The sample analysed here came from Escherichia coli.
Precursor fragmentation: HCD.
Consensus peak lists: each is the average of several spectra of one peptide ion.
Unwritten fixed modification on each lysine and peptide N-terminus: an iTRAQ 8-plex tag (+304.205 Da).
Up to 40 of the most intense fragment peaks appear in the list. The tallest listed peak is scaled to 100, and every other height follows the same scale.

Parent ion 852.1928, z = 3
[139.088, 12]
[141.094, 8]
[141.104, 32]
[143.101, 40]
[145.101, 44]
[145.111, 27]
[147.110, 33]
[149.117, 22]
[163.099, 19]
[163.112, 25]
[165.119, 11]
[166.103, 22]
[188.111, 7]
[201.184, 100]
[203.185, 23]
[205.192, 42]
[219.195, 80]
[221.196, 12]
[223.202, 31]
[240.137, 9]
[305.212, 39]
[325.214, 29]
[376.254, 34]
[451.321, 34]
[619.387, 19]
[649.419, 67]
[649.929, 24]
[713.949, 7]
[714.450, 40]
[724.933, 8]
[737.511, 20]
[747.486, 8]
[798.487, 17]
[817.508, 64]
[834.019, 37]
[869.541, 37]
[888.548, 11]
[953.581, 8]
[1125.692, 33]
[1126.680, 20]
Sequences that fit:
1. KKEEPAAAPAPTK, 99%
Calculated mass: 2553.5565 Da
Share of listed intensity explained: 38%
Protein match: Large-conductance mechanosensitive channel (mscL, P0A742)
Position in protein: 105-117
Annotation: 451.321 (y1) | 649.419 (y3) | 325.214 (y3++) | 817.508 (y5) | 888.548 (y6) | 737.511 (b1) | 649.929 (b3++) | 714.450 (b4++) | 798.487 (b6++) | 834.019 (b7++) | 869.541 (b8++) | 953.581 (b10++) | 240.137 (internal PAA) | 305.212 (intact tag)